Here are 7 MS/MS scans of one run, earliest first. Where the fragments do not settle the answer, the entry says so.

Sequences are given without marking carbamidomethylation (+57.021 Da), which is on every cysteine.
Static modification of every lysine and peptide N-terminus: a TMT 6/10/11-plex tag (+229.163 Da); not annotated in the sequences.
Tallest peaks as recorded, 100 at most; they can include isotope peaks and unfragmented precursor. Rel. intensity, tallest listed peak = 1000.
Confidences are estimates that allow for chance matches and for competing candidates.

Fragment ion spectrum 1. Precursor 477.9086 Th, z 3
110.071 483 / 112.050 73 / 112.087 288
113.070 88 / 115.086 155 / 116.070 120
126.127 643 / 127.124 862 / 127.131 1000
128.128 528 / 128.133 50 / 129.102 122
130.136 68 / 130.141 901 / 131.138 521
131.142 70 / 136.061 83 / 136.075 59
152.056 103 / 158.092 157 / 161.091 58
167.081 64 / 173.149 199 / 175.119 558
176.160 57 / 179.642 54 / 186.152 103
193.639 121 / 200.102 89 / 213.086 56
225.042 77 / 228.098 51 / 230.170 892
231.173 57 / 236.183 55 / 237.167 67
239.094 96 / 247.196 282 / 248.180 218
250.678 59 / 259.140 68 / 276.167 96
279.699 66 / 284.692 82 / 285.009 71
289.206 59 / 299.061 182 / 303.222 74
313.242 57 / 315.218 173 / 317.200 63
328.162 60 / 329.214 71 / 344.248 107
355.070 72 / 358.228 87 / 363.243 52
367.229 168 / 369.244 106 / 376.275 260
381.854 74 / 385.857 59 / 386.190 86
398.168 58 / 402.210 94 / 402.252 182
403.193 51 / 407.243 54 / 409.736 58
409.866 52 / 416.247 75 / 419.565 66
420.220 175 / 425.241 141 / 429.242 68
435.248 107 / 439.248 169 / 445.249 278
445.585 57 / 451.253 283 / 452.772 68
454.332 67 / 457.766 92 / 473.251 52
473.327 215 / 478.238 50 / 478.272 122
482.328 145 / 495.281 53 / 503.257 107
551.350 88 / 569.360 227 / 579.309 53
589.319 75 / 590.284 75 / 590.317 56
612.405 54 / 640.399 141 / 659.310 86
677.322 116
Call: RLSASST[Phospho]GSTR
Chance of being right: 0.85
Not ruled out: RLSASS[Phospho]TGSTR (confidence 0.10)
The doubt is over which residue is modified.
Modified residues: phosphorylation on T7 | Molecular formula: C51[13C]4H100N18[15N]O23P | Monoisotopic mass: 1430.7082 Da | Explained intensity: 56% | Residues whose order the peaks leave open: L2-A4, G8-S9
Peak annotations, assuming the first:
| m/z | ion |
|---|---|
| 127.131 | reporter ion |
| 130.141 | reporter ion |
| 230.170 | whole tag |
| 127.124 | reporter ion |
| 126.127 | reporter ion |
| 175.119 | y1+ |
| 128.128 | reporter ion |
| 131.138 | reporter ion |
| 112.087 | immonium R-NH3 |
| 445.249 | parent-H3PO4+++ |
| 569.360 | b3-NH3+ |
| 420.220 | y4+ |
| 158.092 | y1-NH3+ |
| 482.328 | b2-NH3+ |
| 640.399 | b4-NH3+ |
| 193.639 | b1++ |
| 677.322 | y7-H3PO4+ |
| 503.257 | y5-H3PO4+ |
| 276.167 | y2+ |
| 402.210 | y4-H2O+ |
| 457.766 | b7-H3PO4++ |
| 284.692 | b3-H2O++ |
| 590.284 | y6-H3PO4+ |
| 416.247 | b6++ |
| 329.214 | b4++ |
| 131.142 | reporter ion |
| 259.140 | y2-NH3+ |
| 130.136 | reporter ion |
| 231.173 | whole tag M+1 |
| 445.585 | parent-H3PO4+++ M+1 |
| 407.243 | b6-H2O++ |
| 403.193 | y4-NH3+ |
| 128.133 | reporter ion |

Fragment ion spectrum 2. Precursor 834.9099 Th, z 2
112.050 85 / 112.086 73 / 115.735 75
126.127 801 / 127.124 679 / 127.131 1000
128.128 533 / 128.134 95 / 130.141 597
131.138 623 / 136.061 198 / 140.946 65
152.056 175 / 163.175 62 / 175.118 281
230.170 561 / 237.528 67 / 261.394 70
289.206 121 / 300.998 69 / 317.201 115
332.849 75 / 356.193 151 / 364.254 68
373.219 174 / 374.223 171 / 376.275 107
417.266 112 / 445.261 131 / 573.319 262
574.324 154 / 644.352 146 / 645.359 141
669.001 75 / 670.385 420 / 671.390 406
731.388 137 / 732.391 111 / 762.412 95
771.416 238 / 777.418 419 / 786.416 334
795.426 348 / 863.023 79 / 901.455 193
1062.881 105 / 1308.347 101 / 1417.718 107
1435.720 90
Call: SGAQASST[Phospho]PLSPTR
Chance of being right: 0.80
Not ruled out: SGAQASS[Phospho]TPLSPTR (confidence 0.20)
The doubt is over which residue is modified.
Peak annotations, assuming the first:
| m/z | ion |
|---|---|
| 127.131 | reporter ion |
| 126.127 | reporter ion |
| 127.124 | reporter ion |
| 131.138 | reporter ion |
| 130.141 | reporter ion |
| 230.170 | whole tag |
| 128.128 | reporter ion |
| 670.385 | y6+ |
| 175.118 | y1+ |
| 573.319 | b4+ |
| 901.455 | b8-H3PO4+ |
| 373.219 | y3+ |
| 574.324 | b4+ M+1 |
| 356.193 | y3-NH3+ |
| 644.352 | b5+ |
| 731.388 | b6+ |
| 445.261 | b3+ |
| 289.206 | a1+ |
| 317.201 | b1+ |
| 417.266 | a3+ |
| 732.391 | b6+ M+1 |
| 128.134 | reporter ion |
| 112.086 | immonium R-NH3 |

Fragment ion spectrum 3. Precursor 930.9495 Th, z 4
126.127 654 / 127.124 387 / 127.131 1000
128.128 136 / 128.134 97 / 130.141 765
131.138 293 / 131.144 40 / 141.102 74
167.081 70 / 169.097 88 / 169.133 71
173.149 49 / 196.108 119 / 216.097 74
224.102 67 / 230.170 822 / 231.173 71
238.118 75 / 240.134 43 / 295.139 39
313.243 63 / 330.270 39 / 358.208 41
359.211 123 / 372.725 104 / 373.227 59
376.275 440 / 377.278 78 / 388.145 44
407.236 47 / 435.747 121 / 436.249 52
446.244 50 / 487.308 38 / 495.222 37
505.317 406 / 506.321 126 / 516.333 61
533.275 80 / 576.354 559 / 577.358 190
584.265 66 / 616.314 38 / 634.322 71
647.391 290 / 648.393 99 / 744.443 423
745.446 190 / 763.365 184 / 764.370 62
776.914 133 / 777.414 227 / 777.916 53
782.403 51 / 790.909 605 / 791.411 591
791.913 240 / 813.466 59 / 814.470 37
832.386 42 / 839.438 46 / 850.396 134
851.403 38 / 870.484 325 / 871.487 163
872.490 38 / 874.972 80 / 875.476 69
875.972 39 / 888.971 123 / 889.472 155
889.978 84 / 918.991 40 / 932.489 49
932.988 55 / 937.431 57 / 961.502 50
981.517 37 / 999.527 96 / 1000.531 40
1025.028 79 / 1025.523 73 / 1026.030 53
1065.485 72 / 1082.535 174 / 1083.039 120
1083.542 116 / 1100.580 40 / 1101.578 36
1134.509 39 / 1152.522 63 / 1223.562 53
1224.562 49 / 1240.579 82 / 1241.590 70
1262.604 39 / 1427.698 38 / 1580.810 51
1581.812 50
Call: ESSTESSQSAKPVSGQDTSGNTEGS[Phospho]PAAEK
Chance of being right: 0.99
Not ruled out: none found
Modified residues: phosphorylation on S25 | Molecular formula: C140[13C]12H250N38[15N]3O64P | Monoisotopic mass: 3719.7620 Da | Explained intensity: 88% | Residues whose order the peaks leave open: S14-Q16, T18-S25
Peak annotations:
| m/z | ion |
|---|---|
| 127.131 | reporter ion |
| 230.170 | whole tag |
| 130.141 | reporter ion |
| 126.127 | reporter ion |
| 790.909 | b11++ |
| 791.411 | b11++ M+1 |
| 576.354 | y3+ |
| 376.275 | y1+ |
| 744.443 | y5+ |
| 505.317 | y2+ |
| 127.124 | reporter ion |
| 870.484 | y7-H3PO4+ |
| 131.138 | reporter ion |
| 647.391 | y4+ |
| 791.913 | b11++ M+2 |
| 577.358 | y3+ M+1 |
| 745.446 | y5+ M+1 |
| 763.365 | b5+ |
| 1082.535 | b17++ |
| 871.487 | y7-H3PO4+ M+1 |
| 889.472 | b13++ M+1 |
| 128.128 | reporter ion |
| 850.396 | b6+ |
| 506.321 | y2+ M+1 |
| 359.211 | b1+ |
| 888.971 | b13++ |
| 435.747 | y7-H3PO4++ |
| 1083.039 | b17++ M+1 |
| 1083.542 | b17++ M+2 |
| 372.725 | y5++ |
| 648.393 | y4+ M+1 |
| 128.134 | reporter ion |
| 999.527 | y8-H3PO4+ |
| 169.097 | PA internal |
| 889.978 | b13++ M+2 |
| 533.275 | b3+ |
| 1025.028 | b16++ |
| 377.278 | y1+ M+1 |
| 141.102 | PA-CO internal |
| 216.097 | SQ internal |
| 1025.523 | b16++ M+1 |
| 1065.485 | b8+ |
| 231.173 | whole tag M+1 |
| 634.322 | b4+ |
| 584.265 | PVSGQD internal |
| 1152.522 | b9+ |
| 764.370 | b5+ M+1 |
| 516.333 | SAK internal |
| 813.466 | y6-H3PO4+ |
| 373.227 | y5++ M+1 |
| 937.431 | b7+ |
| 1223.562 | b10+ |
| 1026.030 | b16++ M+2 |
| 436.249 | y7-H3PO4++ M+1 |
| 1580.810 | b11+ |
| 782.403 | b11-NH3++ |
| 1581.812 | b11+ M+1 |
| 446.244 | b2+ |
| 1224.562 | b10+ M+1 |
| 407.236 | y6-H3PO4++ |
| 839.438 | b12++ |
| 388.145 | SGQD internal |
| 240.134 | PAA internal |
| 832.386 | b6-H2O+ |
| 1000.531 | y8-H3PO4+ M+1 |
| 131.144 | reporter ion |
| 1100.580 | y9-H3PO4+ |
| 1134.509 | b9-H2O+ |
| 872.490 | y7-H3PO4+ M+2 |
| 616.314 | b4-H2O+ |
| 851.403 | b6+ M+1 |
| 487.308 | y2-H2O+ |
| 814.470 | y6-H3PO4+ M+1 |
| 1101.578 | y9-H3PO4+ M+1 |

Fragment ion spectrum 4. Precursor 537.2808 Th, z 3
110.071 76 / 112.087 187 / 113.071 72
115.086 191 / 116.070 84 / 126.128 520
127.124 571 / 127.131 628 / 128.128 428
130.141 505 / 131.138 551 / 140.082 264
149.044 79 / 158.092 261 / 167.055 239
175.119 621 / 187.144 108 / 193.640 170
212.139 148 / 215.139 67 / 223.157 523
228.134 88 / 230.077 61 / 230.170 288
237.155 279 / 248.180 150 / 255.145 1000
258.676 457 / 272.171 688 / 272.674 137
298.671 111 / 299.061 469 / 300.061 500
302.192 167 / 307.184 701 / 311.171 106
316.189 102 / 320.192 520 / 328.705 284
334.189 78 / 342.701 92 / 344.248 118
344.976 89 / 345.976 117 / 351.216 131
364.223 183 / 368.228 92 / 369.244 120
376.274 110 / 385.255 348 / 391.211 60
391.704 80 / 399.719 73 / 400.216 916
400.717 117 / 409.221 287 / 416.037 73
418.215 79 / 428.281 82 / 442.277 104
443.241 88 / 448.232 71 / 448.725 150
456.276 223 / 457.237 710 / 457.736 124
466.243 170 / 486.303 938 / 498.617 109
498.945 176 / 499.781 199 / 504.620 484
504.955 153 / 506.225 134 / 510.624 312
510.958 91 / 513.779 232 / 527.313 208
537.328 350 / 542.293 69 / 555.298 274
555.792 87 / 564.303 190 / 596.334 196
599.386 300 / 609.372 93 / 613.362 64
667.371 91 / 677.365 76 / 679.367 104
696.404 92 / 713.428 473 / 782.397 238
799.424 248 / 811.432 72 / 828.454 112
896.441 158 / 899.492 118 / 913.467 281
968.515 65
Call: RSAS[Phospho]ADNLTLPR
Chance of being right: 0.99
Not ruled out: none found
Modified residues: phosphorylation on S4 | Molecular formula: C61[13C]4H114N20[15N]O24P | Monoisotopic mass: 1608.8188 Da | Explained intensity: 60% | Residues whose order the peaks leave open: A3-S4
Peak annotations:
| m/z | ion |
|---|---|
| 255.145 | y2-NH3+ |
| 486.303 | y4+ |
| 400.216 | b6-H3PO4++ |
| 457.237 | b7-H3PO4++ |
| 307.184 | b4-H3PO4++ |
| 272.171 | y2+ |
| 127.131 | reporter ion |
| 175.119 | y1+ |
| 127.124 | reporter ion |
| 131.138 | reporter ion |
| 126.128 | reporter ion |
| 130.141 | reporter ion |
| 504.620 | parent-H3PO4+++ |
| 713.428 | y6+ |
| 128.128 | reporter ion |
| 385.255 | y3+ |
| 599.386 | y5+ |
| 230.170 | whole tag |
| 913.467 | b7-H3PO4+ |
| 237.155 | b2++ |
| 158.092 | y1-NH3+ |
| 799.424 | b6-H3PO4+ |
| 513.779 | b8-H3PO4++ |
| 456.276 | b2-NH3+ |
| 527.313 | b3-NH3+ |
| 564.303 | b9-H3PO4++ |
| 112.087 | immonium R-NH3 |
| 193.640 | b1++ |
| 504.955 | parent-H3PO4+++ M+1 |
| 506.225 | b7++ |
| 457.736 | b7-H3PO4++ M+1 |
| 899.492 | y8+ |
| 400.717 | b6-H3PO4++ M+1 |
| 828.454 | y7+ |
| 187.144 | LT-CO internal |
| 368.228 | y3-NH3+ |
| 696.404 | y6-NH3+ |
| 342.701 | b5-H3PO4++ |
| 228.134 | NL internal |
| 811.432 | y7-NH3+ |
| 215.139 | LT internal |
| 968.515 | y9-H3PO4+ |
| 613.362 | b4-H3PO4+ |
| 230.077 | DN internal |

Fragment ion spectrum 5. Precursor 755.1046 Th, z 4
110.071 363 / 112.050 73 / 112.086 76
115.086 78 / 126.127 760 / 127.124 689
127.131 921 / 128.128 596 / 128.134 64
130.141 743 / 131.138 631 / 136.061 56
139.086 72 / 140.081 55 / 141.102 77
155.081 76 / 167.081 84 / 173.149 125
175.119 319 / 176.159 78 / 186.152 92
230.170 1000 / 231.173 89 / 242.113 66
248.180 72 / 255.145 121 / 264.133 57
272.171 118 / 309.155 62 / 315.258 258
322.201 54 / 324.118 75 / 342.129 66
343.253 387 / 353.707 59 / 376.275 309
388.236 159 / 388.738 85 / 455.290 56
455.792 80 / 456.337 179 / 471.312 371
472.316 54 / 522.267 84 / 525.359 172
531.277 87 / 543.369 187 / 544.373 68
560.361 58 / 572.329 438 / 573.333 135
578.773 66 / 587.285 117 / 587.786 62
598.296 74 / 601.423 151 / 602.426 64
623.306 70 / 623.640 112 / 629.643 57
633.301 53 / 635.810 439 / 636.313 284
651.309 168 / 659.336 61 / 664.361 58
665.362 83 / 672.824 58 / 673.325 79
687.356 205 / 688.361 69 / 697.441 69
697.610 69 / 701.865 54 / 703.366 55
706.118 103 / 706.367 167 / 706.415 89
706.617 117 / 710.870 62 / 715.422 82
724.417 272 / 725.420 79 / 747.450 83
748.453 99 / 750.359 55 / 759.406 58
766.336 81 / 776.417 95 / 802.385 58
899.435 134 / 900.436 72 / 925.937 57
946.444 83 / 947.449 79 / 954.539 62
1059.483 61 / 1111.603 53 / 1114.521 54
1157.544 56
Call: IISPGSST[Phospho]PSSTRS[Phospho]PPPGRDESYPR
Chance of being right: 0.35
Not ruled out: IISPGSS[Phospho]TPSSTRS[Phospho]PPPGRDESYPR (confidence 0.20); IISPGSSTPSS[Phospho]TRS[Phospho]PPPGRDESYPR (confidence 0.05); IISPGSSTPSST[Phospho]RS[Phospho]PPPGRDESYPR (confidence 0.05); none of these (confidence 0.35)
The doubt is over which residue is modified.
Peak annotations, assuming the first:
| m/z | ion |
|---|---|
| 230.170 | whole tag |
| 127.131 | reporter ion |
| 126.127 | reporter ion |
| 130.141 | reporter ion |
| 127.124 | reporter ion |
| 131.138 | reporter ion |
| 128.128 | reporter ion |
| 635.810 | y11++ |
| 343.253 | b1+ |
| 175.119 | y1+ |
| 636.313 | y11++ M+1 |
| 315.258 | a1+ |
| 543.369 | b3+ |
| 456.337 | b2+ |
| 525.359 | b3-H2O+ |
| 651.309 | y5+ |
| 255.145 | y2-NH3+ |
| 272.171 | y2+ |
| 587.285 | y10++ |
| 231.173 | whole tag M+1 |
| 522.267 | y4+ |
| 766.336 | y6+ |
| 112.086 | immonium R-NH3 |
| 697.441 | b5+ |
| 544.373 | b3+ M+1 |
| 242.113 | SPG internal |
| 578.773 | y10-NH3++ |
| 128.134 | reporter ion |
| 587.786 | y10++ M+1 |
| 954.539 | b8-H3PO4+ |
| 1059.483 | y9-NH3+ |
| 633.301 | y5-H2O+ |

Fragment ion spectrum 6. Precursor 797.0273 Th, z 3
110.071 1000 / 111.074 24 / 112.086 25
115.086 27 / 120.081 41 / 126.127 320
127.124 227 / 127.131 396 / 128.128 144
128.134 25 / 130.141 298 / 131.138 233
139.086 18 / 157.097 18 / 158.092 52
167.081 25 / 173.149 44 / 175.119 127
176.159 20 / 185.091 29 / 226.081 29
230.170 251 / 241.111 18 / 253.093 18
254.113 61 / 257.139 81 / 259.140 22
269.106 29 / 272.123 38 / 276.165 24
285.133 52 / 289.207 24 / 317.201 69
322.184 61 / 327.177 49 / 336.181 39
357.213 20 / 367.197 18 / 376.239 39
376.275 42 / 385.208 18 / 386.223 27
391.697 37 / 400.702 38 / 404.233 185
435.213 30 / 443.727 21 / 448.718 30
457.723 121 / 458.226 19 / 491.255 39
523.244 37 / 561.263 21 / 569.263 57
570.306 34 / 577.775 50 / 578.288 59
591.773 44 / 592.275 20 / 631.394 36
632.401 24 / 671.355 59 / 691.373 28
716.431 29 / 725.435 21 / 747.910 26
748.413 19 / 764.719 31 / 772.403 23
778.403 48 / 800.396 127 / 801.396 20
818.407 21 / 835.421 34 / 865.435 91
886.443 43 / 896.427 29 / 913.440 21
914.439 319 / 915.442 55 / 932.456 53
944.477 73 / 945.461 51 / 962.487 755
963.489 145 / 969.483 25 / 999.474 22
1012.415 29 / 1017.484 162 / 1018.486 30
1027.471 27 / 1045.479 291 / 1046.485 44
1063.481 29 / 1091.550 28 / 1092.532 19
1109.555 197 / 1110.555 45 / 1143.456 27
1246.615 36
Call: SSPS[Phospho]TENMHFPSSISSQTR
Chance of being right: 0.55
Not ruled out: SSPST[Phospho]ENMHFPSSISSQTR (confidence 0.40)
The doubt is over which residue is modified.
Peak annotations, assuming the first:
| m/z | ion |
|---|---|
| 110.071 | immonium H |
| 962.487 | y9+ |
| 127.131 | reporter ion |
| 126.127 | reporter ion |
| 914.439 | b7-H3PO4+ |
| 130.141 | reporter ion |
| 1045.479 | b8-H3PO4+ |
| 230.170 | whole tag |
| 131.138 | reporter ion |
| 127.124 | reporter ion |
| 1109.555 | y10+ |
| 404.233 | b2+ |
| 963.489 | y9+ M+1 |
| 128.128 | reporter ion |
| 800.396 | b6-H3PO4+ |
| 175.119 | y1+ |
| 865.435 | y8+ |
| 257.139 | HF-CO internal |
| 944.477 | y9-H2O+ |
| 317.201 | b1+ |
| 254.113 | PSS-H2O internal |
| 671.355 | b5-H3PO4+ |
| 578.288 | y5+ |
| 915.442 | b7-H3PO4+ M+1 |
| 158.092 | y1-NH3+ |
| 285.133 | HF internal |
| 945.461 | y9-NH3+ |
| 778.403 | y7+ |
| 1110.555 | y10+ M+1 |
| 1046.485 | b8-H3PO4+ M+1 |
| 591.773 | b9-H3PO4++ |
| 120.081 | immonium F |
| 376.239 | a2+ |
| 491.255 | y4+ |
| 272.123 | PSS internal |
| 1246.615 | y11+ |
| 570.306 | b4-H3PO4+ |
| 1012.415 | b7+ |
| 185.091 | SP internal |
| 269.106 | MH internal |
| 691.373 | y6+ |
| 1091.550 | y10-H2O+ |
| 1143.456 | b8+ |
| 386.223 | b2-H2O+ |
| 167.081 | SP-H2O internal |
| 128.134 | reporter ion |
| 112.086 | immonium R-NH3 |
| 111.074 | immonium H M+1 |
| 276.165 | y2+ |
| 289.207 | a1+ |
| 259.140 | y2-NH3+ |
| 561.263 | y5-NH3+ |
| 801.396 | b6-H3PO4+ M+1 |
| 592.275 | b9-H3PO4++ M+1 |
| 1092.532 | y10-NH3+ |
| 385.208 | PSSI internal |
| 157.097 | SP-CO internal |
| 241.111 | MH-CO internal |

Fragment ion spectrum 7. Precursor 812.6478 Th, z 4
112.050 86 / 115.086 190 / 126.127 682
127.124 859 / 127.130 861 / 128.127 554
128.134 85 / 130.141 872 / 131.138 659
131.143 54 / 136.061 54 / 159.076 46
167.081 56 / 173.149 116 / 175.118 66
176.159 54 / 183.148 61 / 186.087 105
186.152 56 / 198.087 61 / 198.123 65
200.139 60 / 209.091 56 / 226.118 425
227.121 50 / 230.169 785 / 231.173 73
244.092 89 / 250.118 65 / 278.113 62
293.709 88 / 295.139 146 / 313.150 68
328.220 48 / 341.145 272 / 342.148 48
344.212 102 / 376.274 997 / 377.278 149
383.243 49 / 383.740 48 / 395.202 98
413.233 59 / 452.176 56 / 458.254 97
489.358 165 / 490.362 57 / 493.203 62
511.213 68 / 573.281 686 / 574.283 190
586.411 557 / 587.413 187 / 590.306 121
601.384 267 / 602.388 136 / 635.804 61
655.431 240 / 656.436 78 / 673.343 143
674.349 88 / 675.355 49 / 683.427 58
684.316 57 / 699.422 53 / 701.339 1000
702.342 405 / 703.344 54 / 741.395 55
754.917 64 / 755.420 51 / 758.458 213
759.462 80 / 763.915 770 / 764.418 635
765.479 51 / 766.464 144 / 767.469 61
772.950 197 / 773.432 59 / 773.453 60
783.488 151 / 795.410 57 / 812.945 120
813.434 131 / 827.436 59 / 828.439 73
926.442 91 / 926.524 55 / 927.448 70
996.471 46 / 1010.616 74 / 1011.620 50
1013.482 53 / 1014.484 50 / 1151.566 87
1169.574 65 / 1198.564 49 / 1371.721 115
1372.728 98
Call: NNDQPQSANANEPQDSTVNLQS[Phospho]PLK
Chance of being right: 0.99
Not ruled out: none found
Modified residues: phosphorylation on S22 | Molecular formula: C126[13C]8H218N37[15N]2O52P | Monoisotopic mass: 3246.5560 Da | Explained intensity: 66% | Residues whose order the peaks leave open: P5-Q6, A8-N9, A10-S22
Peak annotations:
| m/z | ion |
|---|---|
| 701.339 | b4+ |
| 376.274 | y1+ |
| 130.141 | reporter ion |
| 127.130 | reporter ion |
| 127.124 | reporter ion |
| 230.169 | whole tag |
| 573.281 | b3+ |
| 126.127 | reporter ion |
| 131.138 | reporter ion |
| 586.411 | y3+ |
| 128.127 | reporter ion |
| 702.342 | b4+ M+1 |
| 341.145 | DQP internal |
| 655.431 | y4-H3PO4+ |
| 574.283 | b3+ M+1 |
| 587.413 | y3+ M+1 |
| 489.358 | y2+ |
| 783.488 | y5-H3PO4+ |
| 377.278 | y1+ M+1 |
| 295.139 | PQS-H2O internal |
| 673.343 | a4+ |
| 344.212 | b1+ |
| 458.254 | b2+ |
| 926.442 | b6+ |
| 674.349 | a4+ M+1 |
| 293.709 | y3++ |
| 128.134 | reporter ion |
| 656.436 | y4-H3PO4+ M+1 |
| 1010.616 | y7-H3PO4+ |
| 231.173 | whole tag M+1 |
| 927.448 | b6+ M+1 |
| 313.150 | PQS internal |
| 684.316 | b4-NH3+ |
| 490.362 | y2+ M+1 |
| 131.143 | reporter ion |
| 703.344 | b4+ M+2 |
| 1013.482 | b7+ |
| 1014.484 | b7+ M+1 |
| 1011.620 | y7-H3PO4+ M+1 |
| 1198.564 | b9+ |
| 675.355 | a4+ M+2 |
| 328.220 | y4-H3PO4++ |
| 342.148 | DQP internal M+1 |

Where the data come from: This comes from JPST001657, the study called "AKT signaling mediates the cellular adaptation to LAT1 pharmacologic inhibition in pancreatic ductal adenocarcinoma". Sample organism: Homo sapiens. The study asks how pancreatic cancer cells adapt to pharmacologic inhibition of the amino acid transporter LAT1. MIA PaCa-2 cells were treated with the LAT1 inhibitor JPH203, and a second experiment combined it with the AKT inhibitor MK-2206. Each experiment is one TMT-multiplexed set: the phosphoproteomics set was enriched by IMAC and run as several fractions, and the combination set was run as two runs. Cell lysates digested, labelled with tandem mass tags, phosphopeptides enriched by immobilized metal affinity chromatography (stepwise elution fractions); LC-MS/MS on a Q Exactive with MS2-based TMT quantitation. enzyme=trypsin. Instrument: Q Exactive.